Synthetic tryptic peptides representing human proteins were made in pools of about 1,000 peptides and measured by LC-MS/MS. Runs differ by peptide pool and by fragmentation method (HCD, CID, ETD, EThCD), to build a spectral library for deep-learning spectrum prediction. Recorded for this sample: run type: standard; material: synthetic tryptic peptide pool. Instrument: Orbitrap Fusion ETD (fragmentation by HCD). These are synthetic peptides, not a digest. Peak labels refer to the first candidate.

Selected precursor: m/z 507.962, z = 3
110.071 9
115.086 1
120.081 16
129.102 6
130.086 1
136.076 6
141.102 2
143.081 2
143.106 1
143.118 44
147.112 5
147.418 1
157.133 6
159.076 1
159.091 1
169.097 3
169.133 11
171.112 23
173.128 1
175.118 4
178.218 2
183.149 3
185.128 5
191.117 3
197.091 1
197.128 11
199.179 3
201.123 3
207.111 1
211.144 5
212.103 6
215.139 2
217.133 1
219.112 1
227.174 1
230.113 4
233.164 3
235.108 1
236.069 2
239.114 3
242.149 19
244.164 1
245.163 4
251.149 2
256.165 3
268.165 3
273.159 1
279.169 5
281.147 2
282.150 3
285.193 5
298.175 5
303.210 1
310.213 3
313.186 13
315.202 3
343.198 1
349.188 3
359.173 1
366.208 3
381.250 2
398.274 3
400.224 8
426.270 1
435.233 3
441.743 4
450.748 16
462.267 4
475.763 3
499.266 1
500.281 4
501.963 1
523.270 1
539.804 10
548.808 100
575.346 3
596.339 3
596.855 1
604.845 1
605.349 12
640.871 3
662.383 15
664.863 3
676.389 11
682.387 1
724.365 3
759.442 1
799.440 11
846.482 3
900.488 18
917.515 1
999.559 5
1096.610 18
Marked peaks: {"110.07": "imm(H)", "115.09": "internal AA-CO", "143.08": "internal AA", "143.12": "a2+", "157.13": "internal LA-CO", "169.13": "internal PV-CO", "171.11": "b2+", "173.13": "internal VT-CO", "175.12": "y1+", "183.15": "internal IP-CO", "185.13": "internal LA", "197.13": "internal PV", "201.12": "internal VT", "211.14": "internal IP", "239.11": "internal TH", "242.15": "b3+", "256.17": "internal LAA", "285.19": "a4+", "298.18": "internal PVT", "310.21": "internal IPV", "313.19": "b4+", "381.25": "internal AIPV", "398.27": "a5+", "400.22": "y7++", "426.27": "b5+", "435.23": "internal PVTH", "441.74": "y8-H2O++", "450.75": "y8++", "462.27": "y4+", "500.28": "y9++", "501.96": "precursor-H2O+++", "539.80": "y10-H2O++", "548.81": "y10++", "575.35": "y5+", "596.34": "y11-H2O++", "605.35": "y11++", "640.87": "y12++", "662.38": "y6+", "676.39": "y13++", "799.44": "y7+", "900.49": "y8+", "999.56": "y9+", "1096.61": "y10+"}
Suggested sequence: GLAAIPVTHSLSLSR
Estimated confidence: 0.99
Alternatives: none in contention
Calculated monoisotopic mass: 1520.8675 Da; Intensity explained: 77%; Measured neutral mass: 1520.864 Da; Peptide ends: one end was not made by the enzyme; Residues whose order the peaks leave open: G1-L2, S12-S14